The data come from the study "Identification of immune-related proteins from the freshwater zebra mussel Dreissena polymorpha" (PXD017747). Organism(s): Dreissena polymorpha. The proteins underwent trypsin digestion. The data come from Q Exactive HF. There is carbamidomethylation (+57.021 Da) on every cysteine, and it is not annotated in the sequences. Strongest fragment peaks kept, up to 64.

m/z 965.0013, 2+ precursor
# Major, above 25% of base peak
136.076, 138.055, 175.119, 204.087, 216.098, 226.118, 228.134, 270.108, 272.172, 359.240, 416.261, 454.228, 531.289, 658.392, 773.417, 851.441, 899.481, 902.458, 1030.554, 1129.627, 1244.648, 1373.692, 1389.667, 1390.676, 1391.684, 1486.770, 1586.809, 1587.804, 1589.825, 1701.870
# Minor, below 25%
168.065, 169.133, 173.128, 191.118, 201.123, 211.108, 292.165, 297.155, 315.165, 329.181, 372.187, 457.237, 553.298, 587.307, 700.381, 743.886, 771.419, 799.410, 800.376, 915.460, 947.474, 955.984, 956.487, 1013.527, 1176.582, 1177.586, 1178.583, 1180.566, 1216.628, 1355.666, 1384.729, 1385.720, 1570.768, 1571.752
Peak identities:
175.119: y1 +R
359.240: y3 +IA
658.392: y6 +LAD
773.417: y7 +D
902.458: y8 +E
1030.554: y9 +K
1129.627: y10 +V
1244.648: y11 +D
1373.692: y12 +E
1486.770: y13 +L
743.886: y13²⁺
1701.870: y15 +SQ
851.441: y15²⁺
915.460: y16²⁺ +Q
228.134: b2 +VQ
315.165: b3 +S
800.376: b7
1570.768: b14
457.237: y4-NH3
1013.527: y9-NH3
1355.666: y12-H2O
799.410: y14-NH3²⁺
211.108: b2-NH3
297.155: b3-H2O
955.984: parent-H2O²⁺
956.487: parent-NH3²⁺
216.098: int(QS)
329.181: int(SQL)
Putative IDs:
  VQSQLEDVKEDLADIAR | 99%
PTMs: none; Chemical formula: C81H137N23O31; Error: +1.5 ppm; Matched intensity: 53%; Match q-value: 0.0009; Observed mass: 1927.988 Da; Peptide ends: one end was not made by the enzyme